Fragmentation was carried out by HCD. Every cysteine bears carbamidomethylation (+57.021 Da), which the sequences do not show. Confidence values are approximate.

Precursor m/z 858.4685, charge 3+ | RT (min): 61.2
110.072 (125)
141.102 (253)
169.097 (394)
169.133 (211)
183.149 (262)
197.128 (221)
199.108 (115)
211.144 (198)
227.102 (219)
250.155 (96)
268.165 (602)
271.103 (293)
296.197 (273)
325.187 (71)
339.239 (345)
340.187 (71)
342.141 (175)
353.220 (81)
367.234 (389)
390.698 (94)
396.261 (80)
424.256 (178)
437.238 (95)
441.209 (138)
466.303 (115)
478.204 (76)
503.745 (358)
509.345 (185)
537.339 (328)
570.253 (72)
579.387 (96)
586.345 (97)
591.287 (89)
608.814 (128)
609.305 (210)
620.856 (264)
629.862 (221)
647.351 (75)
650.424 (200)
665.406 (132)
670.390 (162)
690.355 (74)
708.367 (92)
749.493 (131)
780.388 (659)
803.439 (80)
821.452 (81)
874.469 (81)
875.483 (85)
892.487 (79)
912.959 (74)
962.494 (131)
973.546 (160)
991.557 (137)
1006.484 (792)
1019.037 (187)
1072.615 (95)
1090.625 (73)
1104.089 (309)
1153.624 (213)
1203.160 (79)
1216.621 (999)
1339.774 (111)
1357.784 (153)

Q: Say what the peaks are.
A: {"immonium H": 110.072, "a2": 141.102, "b2": 169.097, "internal-PV-CO": 169.133, "internal-PL-CO": 183.149, "internal-PV": 197.128, "internal-PE-CO": 199.108, "internal-PL": 211.144, "internal-PE": 227.102, "b3-H2O": 250.155, "b3": 268.165, "y2": 271.103, "internal-PVV": 296.197, "a4": 339.239, "internal-LPE": 340.187, "y3": 342.141, "internal-PVVG": 353.220, "b4": 367.234, "y7^2+": 390.698, "a5": 396.261, "b5": 424.256, "internal-PLPE": 437.238, "y4": 441.209, "internal-PVVGI": 466.303, "y9^2+": 503.745, "a6": 509.345, "b6": 537.339, "y5": 570.253, "internal-PVVGIL": 579.387, "b12^2+": 586.345, "y11^2+": 608.814, "b13-H2O^2+": 620.856, "b13^2+": 629.862, "internal-PLEVAH": 647.351, "b7": 650.424, "b14-H2O^2+": 670.390, "b8": 749.493, "y7": 780.388, "y17^2+": 912.959, "y18^2+": 962.494, "y9": 1006.484, "y19^2+": 1019.037, "y21^2+": 1104.089, "y22^2+": 1153.624, "y23^2+": 1203.160, "y11": 1216.621, "b14-H2O": 1339.774, "b14": 1357.784}

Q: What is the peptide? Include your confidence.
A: APVVGILVLDGHSVPLPEPLEVAHD
Reliability: 0.99

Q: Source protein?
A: LLGL scribble cell polarity complex component 2 (LLGL2, Q6P1M3), residues 774 to 798.

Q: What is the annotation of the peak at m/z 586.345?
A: You are looking at b12^2+ at m/z 586.345, which corresponds to the first 12 residues (APVVGILVLDGH), charge 2+.